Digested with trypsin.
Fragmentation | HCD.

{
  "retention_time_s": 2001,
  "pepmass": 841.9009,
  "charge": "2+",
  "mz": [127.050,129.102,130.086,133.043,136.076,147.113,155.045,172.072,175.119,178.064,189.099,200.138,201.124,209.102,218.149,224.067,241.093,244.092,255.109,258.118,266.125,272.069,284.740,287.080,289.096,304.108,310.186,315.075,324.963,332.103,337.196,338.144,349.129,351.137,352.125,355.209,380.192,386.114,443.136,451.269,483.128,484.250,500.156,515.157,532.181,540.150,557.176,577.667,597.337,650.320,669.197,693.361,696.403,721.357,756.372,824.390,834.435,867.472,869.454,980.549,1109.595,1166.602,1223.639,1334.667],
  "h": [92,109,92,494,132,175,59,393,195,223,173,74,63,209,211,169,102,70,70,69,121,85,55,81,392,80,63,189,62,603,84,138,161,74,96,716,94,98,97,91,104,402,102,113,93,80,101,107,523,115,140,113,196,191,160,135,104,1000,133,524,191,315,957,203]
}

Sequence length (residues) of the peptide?
A total of 16 residues.

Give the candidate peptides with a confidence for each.
1. GNC(+57.02)QGGEIGNVLEHAK 99%

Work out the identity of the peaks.
| m/z | ion |
|---|---|
| 129.102 | y1-H2O |
| 130.086 | y1-NH3 |
| 133.043 | C(cam) immonium |
| 147.113 | y1 |
| 155.045 | b2-NH3 |
| 172.072 | b2 |
| 200.138 | y2-H2O |
| 201.124 | y2-NH3 |
| 209.102 | int. HA |
| 218.149 | y2 |
| 244.092 | int. GGE |
| 289.096 | int. C(+57.02)Q |
| 304.108 | a3 |
| 315.075 | b3-NH3 |
| 332.103 | b3 |
| 337.196 | y3-H2O |
| 338.144 | int. EHA |
| 355.209 | y3 |
| 380.192 | int. LEH |
| 443.136 | b4-NH3 |
| 484.250 | y4 |
| 500.156 | b5-NH3 |
| 557.176 | b6-NH3 |
| 597.337 | y5 |
| 696.403 | y6 |
| 756.372 | y14(2+) |
| 867.472 | y8 |
| 980.549 | y9 |
| 1109.595 | y10 |
| 1166.602 | y11 |
| 1223.639 | y12 |
| 1334.667 | y13-NH3 |

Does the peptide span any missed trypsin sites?
Count: 0.

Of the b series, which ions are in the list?
b2 and b3.